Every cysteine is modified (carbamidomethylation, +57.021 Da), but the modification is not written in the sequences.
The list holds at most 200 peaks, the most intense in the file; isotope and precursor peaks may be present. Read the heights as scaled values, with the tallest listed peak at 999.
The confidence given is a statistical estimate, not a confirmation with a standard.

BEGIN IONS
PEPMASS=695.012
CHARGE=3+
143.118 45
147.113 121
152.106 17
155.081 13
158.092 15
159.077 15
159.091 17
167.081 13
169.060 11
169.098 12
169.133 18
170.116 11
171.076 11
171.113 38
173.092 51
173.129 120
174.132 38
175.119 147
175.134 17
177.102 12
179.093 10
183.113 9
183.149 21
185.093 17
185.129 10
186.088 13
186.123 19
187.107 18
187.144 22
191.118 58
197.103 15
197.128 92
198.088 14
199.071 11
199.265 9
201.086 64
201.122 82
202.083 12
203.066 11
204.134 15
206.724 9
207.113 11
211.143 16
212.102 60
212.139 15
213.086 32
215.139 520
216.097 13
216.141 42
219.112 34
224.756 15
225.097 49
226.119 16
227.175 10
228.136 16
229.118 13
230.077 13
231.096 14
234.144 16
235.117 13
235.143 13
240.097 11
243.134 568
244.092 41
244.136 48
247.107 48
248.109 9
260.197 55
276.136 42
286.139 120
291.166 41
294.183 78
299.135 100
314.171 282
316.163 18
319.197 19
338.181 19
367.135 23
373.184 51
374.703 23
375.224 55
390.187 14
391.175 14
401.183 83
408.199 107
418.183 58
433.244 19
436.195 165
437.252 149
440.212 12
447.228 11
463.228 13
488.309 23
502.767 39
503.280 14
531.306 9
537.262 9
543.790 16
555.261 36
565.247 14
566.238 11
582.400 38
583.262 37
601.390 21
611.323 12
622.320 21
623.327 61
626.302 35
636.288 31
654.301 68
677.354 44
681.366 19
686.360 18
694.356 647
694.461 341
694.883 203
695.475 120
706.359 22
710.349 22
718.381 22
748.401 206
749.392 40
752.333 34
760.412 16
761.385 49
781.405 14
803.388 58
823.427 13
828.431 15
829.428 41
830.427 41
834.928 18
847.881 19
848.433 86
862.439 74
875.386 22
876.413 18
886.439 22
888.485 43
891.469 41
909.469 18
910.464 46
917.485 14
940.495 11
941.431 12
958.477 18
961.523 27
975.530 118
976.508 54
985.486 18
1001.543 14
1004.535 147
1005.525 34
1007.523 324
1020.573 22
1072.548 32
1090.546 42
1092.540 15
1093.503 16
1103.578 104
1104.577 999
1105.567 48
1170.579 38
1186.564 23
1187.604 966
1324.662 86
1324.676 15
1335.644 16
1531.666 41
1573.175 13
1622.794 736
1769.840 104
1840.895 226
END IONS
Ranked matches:
1. LEAFPNSHPDLNPVDVYR | secure, 99%
Molecular formula: C94H139N25O29
Intensity explained: 47%
Cleavages seen: 14 of 17
Neutral mass: 2082.014 Da
Annotation: 158.09 y1-NH3, 169.13 int. PV-CO, 173.09 int. EA-CO, 175.12 y1, 185.09 int. PD-CO, 191.12 int. AF-CO, 197.10 int. SH-CO, 197.13 int. PV, 201.09 int. EA, 201.12 int. DL-CO, 202.08 int. NS, 212.10 int. PN, 213.09 int. PD, 215.14 a2, 216.14 a2 M+1, 219.11 int. AF, 225.10 int. SH, 228.14 int. LN, 229.12 int. DL, 235.12 int. HP, 243.13 b2, 244.14 b2 M+1, 299.14 int. PNS, 314.17 b3, 338.18 y2, 374.70 y6++, 436.20 int. PNSH, 437.25 y3, 440.21 int. PDLN, 463.23 int. HPDL, 537.26 y9-NH3++, 706.36 y12++, 748.40 y6, 803.39 y14-NH3++, 862.44 y7, 975.53 y8, 985.49 y17++, 1072.55 y9-H2O, 1090.55 y9, 1170.58 y10-NH3, 1187.60 y10, 1324.66 y11, 1335.64 b12, 1622.79 y14, 1769.84 y15, 1840.90 y16

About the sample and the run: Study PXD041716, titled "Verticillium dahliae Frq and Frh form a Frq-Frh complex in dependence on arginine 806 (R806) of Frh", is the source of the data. Sample origin: Verticillium dahliae JR2. Experimental condition: strain: JR2; material: mycelium; medium: simulated xylem medium; time: 2 days; extract: GFP pull-down eluate. The peptides come from proteins digested with trypsin. Analysis was carried out on Q Exactive HF. Fragment m/z values are singly charged equivalents where a charge could be assigned, and as recorded otherwise.